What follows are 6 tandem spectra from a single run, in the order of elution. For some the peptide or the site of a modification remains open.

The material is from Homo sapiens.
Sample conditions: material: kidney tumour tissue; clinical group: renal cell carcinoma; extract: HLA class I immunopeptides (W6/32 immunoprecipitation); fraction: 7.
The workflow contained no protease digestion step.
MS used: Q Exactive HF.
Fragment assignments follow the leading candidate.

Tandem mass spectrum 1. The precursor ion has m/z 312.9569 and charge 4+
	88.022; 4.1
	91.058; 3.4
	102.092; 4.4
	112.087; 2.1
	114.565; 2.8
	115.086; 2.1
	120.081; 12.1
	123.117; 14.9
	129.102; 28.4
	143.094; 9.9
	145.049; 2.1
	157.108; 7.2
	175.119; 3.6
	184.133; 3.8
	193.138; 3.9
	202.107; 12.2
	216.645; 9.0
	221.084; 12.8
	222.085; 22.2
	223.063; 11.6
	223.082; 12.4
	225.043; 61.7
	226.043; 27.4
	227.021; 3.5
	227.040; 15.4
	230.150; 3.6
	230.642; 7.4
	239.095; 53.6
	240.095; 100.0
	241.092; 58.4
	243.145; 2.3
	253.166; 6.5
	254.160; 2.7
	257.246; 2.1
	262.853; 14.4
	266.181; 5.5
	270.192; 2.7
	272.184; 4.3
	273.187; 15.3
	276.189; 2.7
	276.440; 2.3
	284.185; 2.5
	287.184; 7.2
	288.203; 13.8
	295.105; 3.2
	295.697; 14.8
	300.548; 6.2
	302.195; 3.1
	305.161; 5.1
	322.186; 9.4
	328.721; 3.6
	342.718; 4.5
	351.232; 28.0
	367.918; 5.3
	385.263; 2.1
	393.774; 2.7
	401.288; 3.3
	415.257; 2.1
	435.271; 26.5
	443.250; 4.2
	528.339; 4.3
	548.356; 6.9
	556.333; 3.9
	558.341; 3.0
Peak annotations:
y2: 322.19
y3: 435.27
y4: 548.36
b2++: 157.11
b3++: 230.64
b4++: 287.18
b5++: 351.23
b6+++: 272.18
y2-NH3: 305.16
b3-NH3: 443.25
b4-NH3: 556.33
b5-NH3++: 342.72
imm(R-NH3): 112.09
imm(F): 120.08
Shortlist: {"RRFLKLLRF": 0.99}
Modified residues: none
Intensity explained: 17%
Observed mass: 1247.798 Da

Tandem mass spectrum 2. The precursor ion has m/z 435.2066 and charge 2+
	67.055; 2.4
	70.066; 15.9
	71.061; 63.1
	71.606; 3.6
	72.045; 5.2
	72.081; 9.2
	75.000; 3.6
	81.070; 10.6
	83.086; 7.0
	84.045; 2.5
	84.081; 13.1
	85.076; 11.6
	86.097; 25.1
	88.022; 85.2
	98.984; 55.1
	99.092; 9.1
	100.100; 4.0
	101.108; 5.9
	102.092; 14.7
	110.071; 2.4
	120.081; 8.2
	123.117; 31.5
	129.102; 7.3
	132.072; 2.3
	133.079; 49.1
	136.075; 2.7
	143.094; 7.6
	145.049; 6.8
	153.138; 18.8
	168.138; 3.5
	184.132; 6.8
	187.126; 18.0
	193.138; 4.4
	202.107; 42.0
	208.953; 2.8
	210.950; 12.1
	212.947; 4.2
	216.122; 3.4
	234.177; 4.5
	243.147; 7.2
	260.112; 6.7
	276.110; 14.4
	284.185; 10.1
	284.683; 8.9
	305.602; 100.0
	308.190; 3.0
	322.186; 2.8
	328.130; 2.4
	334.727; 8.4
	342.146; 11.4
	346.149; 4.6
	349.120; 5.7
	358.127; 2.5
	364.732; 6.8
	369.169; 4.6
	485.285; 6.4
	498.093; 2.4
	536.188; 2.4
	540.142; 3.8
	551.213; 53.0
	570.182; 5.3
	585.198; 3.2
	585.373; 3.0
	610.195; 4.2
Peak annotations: none
Shortlist: no peptide assigned
Observed mass: 868.399 Da

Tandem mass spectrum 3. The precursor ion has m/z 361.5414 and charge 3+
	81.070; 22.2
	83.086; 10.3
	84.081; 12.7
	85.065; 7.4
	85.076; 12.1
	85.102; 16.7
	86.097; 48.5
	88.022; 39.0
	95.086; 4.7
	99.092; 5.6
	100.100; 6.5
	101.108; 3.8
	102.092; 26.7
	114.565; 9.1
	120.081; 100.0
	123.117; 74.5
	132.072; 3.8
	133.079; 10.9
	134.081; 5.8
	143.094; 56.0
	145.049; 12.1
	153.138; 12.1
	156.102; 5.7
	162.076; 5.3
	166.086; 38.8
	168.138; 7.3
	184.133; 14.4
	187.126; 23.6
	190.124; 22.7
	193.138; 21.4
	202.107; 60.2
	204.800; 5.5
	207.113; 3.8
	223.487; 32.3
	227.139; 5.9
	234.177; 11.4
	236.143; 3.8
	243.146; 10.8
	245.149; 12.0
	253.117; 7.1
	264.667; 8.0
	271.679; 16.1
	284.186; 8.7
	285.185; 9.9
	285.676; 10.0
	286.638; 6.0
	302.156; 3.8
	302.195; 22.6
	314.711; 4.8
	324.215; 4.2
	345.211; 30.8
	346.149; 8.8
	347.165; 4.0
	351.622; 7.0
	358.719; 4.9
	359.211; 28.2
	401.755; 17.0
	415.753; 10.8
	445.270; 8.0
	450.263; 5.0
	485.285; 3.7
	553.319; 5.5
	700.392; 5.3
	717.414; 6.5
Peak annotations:
y1: 166.09
y2: 253.12
b4++: 236.14
b5++: 285.68
b6: 717.41
b6++: 359.21
b7++: 415.75
b4-H2O++: 227.14
b5-NH3: 553.32
b6-NH3: 700.39
b8-H2O++: 450.26
imm(L/I): 86.10
imm(F): 120.08
Shortlist: {"RRSAVFLSF": 0.99}
Modified residues: none
Intensity explained: 27%
Observed mass: 1081.602 Da

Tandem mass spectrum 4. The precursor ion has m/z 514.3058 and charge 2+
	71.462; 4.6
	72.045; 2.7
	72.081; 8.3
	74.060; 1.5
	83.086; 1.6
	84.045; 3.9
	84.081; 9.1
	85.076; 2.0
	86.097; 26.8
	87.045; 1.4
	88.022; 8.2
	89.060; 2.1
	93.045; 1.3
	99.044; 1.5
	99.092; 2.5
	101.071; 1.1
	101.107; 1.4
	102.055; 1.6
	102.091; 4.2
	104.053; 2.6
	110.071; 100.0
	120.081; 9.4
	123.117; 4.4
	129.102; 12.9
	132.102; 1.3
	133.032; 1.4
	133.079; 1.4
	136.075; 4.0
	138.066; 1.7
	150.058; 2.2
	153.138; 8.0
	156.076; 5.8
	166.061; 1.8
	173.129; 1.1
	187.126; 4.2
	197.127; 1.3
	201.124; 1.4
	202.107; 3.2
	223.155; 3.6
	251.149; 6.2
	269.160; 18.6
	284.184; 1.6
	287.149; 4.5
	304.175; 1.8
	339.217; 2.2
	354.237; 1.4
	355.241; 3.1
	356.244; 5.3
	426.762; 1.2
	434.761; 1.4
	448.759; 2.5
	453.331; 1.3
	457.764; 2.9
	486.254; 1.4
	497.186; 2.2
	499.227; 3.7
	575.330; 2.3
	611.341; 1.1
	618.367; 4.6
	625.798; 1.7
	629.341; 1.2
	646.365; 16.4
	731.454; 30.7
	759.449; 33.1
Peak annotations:
y1: 132.10
y2: 269.16
y6: 611.34
b2: 304.18
b5: 575.33
b6: 646.37
b7: 759.45
b8++: 448.76
y2-H2O: 251.15
b2-NH3: 287.15
b6-NH3: 629.34
a6: 618.37
a7: 731.45
int. LS-CO: 173.13
int. LS: 201.12
imm(L/I): 86.10
imm(H): 110.07
imm(F): 120.08
Shortlist: {"FRLSAALHL": 0.95}
Modified residues: none
Intensity explained: 64%
Observed mass: 1026.597 Da

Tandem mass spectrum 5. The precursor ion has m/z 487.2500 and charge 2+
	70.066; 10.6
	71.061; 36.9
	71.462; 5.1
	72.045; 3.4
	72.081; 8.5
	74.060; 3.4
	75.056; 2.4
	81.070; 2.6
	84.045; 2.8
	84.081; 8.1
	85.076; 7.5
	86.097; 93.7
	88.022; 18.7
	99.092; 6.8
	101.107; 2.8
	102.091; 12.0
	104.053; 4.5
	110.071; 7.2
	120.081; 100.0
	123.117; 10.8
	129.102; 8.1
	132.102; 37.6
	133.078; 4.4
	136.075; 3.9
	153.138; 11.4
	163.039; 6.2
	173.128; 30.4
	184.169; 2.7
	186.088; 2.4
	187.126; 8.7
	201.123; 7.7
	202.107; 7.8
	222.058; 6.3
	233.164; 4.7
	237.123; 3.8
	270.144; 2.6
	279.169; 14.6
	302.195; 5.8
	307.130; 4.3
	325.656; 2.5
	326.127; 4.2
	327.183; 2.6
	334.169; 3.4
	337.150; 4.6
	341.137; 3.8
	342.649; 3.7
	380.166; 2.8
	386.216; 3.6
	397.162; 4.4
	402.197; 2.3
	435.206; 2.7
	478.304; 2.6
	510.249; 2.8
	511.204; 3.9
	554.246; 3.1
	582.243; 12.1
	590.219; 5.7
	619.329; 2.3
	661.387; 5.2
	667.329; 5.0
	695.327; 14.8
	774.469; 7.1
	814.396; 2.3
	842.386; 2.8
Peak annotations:
y1: 132.10
y2: 279.17
b2: 186.09
b4: 380.17
b5: 511.20
b6: 582.24
b7: 695.33
a6: 554.25
a7: 667.33
int. GHM: 326.13
int. GHMA: 397.16
imm(Q-NH3): 84.05
imm(L/I): 86.10
imm(M): 104.05
imm(H): 110.07
imm(F): 120.08
Shortlist: {"GQGHMALFI": 0.90}
Modified residues: none
Intensity explained: 50%
Observed mass: 972.485 Da

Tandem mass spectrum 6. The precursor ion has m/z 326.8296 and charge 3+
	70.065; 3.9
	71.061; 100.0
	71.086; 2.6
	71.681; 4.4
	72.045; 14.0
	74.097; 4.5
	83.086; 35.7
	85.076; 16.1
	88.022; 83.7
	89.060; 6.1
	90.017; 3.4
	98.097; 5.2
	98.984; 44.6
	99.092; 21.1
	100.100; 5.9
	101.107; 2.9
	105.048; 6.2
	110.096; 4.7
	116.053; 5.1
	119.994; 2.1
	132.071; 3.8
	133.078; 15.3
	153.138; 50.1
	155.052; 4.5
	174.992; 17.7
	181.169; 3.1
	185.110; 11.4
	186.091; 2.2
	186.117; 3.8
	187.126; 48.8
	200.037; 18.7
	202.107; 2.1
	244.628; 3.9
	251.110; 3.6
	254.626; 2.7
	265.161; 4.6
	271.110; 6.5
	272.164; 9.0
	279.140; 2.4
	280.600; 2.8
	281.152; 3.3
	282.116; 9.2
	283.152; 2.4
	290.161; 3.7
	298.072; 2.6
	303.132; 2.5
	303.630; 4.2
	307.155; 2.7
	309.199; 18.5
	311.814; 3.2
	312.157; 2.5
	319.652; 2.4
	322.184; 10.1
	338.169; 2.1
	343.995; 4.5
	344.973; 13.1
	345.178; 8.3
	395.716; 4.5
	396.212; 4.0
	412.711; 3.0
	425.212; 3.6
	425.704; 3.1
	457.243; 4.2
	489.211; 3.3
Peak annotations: none
Shortlist: not identified
Observed mass: 977.467 Da